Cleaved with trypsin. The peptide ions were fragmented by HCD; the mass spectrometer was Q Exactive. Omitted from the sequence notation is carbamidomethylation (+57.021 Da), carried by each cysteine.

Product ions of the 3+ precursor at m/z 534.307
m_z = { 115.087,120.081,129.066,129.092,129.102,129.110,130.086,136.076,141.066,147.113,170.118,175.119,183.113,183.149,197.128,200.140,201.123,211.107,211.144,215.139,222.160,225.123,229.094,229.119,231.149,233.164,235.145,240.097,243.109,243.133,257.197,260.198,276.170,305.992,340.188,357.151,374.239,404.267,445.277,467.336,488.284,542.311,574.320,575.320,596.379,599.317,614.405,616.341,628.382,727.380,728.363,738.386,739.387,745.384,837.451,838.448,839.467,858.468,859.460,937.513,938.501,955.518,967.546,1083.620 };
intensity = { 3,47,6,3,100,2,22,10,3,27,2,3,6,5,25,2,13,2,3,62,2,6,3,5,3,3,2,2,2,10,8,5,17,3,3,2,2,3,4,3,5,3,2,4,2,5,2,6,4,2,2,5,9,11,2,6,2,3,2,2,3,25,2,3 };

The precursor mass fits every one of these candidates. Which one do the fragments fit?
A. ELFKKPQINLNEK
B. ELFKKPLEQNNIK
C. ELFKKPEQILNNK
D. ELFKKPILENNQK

B

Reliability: 99%
Fragment ions: 120.081 imm. F | 129.102 y1-H2O | 130.086 y1-NH3 | 147.113 y1 | 183.149 PL-CO internal | 211.144 PL internal | 215.139 a2 | 225.123 b2-H2O | 229.094 NN internal | 243.109 QN internal | 243.133 b2 | 257.197 KK internal | 260.198 y2 | 276.170 FK internal | 340.188 PLE internal | 357.151 QNN internal | 374.239 y3 | 404.267 FKK internal | 467.336 KKPL internal | 488.284 y4 | 542.311 y9++ | 599.317 y5-NH3 | 616.341 y5 | 628.382 b5-H2O | 727.380 y6-H2O | 728.363 y6-NH3 | 745.384 y6 | 858.468 y7 | 937.513 y8-H2O | 938.501 y8-NH3 | 955.518 y8 | 967.546 b8-H2O | 1083.620 y9